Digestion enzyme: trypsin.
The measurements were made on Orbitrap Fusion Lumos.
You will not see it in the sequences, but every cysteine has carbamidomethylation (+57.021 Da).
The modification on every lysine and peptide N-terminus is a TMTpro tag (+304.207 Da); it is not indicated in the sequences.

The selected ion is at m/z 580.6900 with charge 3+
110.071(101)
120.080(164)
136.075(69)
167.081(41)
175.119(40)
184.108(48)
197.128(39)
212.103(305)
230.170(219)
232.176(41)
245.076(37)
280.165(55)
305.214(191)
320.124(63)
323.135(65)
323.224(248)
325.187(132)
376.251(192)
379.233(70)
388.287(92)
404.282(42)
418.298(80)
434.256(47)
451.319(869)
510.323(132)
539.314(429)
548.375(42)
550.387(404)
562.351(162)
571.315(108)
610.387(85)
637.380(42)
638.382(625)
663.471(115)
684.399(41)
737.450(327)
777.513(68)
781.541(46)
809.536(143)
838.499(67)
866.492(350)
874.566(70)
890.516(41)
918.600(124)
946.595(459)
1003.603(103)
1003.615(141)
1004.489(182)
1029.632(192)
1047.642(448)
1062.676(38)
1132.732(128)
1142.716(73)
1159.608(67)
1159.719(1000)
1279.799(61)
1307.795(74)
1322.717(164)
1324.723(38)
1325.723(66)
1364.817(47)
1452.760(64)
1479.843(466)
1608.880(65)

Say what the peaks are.
m/z 451.319: y1 +K
m/z 550.387: y2 +V
m/z 663.471: y3 +L
m/z 777.513: y4 +N
m/z 874.566: y5 +P
m/z 1003.615: y6 +E
m/z 1364.817: y9 +YVV
m/z 376.251: b1 +A
m/z 539.314: b2 +Y
m/z 638.382: b3 +V
m/z 737.450: b4 +V
m/z 866.492: b5 +E
m/z 610.387: a3
m/z 838.499: a5
m/z 325.187: internal-PNL
m/z 136.075: immonium Y
m/z 305.214: cleaved tag

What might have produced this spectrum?
AYVVEPNLVK (confidence 99%)

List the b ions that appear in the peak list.
b1, b2, b3, b4 and b5.

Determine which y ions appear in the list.
y1, y2, y3, y4, y5, y6 and y9.